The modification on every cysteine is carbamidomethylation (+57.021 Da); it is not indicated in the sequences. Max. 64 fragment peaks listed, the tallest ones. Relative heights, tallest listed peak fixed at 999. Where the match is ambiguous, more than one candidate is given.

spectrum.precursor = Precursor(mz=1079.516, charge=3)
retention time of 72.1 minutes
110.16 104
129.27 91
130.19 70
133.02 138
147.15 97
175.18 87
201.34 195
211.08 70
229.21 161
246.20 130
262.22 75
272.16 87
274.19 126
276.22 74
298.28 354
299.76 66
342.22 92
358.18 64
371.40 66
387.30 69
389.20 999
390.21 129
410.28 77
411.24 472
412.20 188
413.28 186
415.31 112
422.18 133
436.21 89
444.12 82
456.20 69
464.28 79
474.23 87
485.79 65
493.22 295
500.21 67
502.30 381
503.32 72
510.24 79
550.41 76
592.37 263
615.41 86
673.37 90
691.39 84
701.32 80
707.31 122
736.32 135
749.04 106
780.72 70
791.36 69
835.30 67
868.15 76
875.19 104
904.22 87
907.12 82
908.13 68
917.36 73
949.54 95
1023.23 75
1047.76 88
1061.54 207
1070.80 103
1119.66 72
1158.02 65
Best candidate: DICLIPASAHGTNPASAHMAGM[+15.9949]QVVVVACDK
Est. probability: 60%
Next best: DICLIPASAHGTNPASAHM[+15.9949]AGMQVVVVACDK, 30%
The site of the modification is ambiguous.
Annotation, assuming the first:
110.16 immonium H
147.15 y1
211.08 b2-18
229.21 b2
262.22 y2
389.20 b3
390.21 b3 13C
422.18 y3
493.22 y4
502.30 b4
503.32 b4 13C
592.37 y5
615.41 b5
673.37 y6-18
691.39 y6
875.19 y26^3

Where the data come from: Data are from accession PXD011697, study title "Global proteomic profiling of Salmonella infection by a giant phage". The sample originates from Salmonella phage SPN3US. Sample details: material: cells; medium: M9CA medium with glucose. The digesting enzyme was trypsin. The spectra were recorded on Orbitrap Fusion Lumos. Fragments were measured at unit resolution, so match them within 0.5 m/z.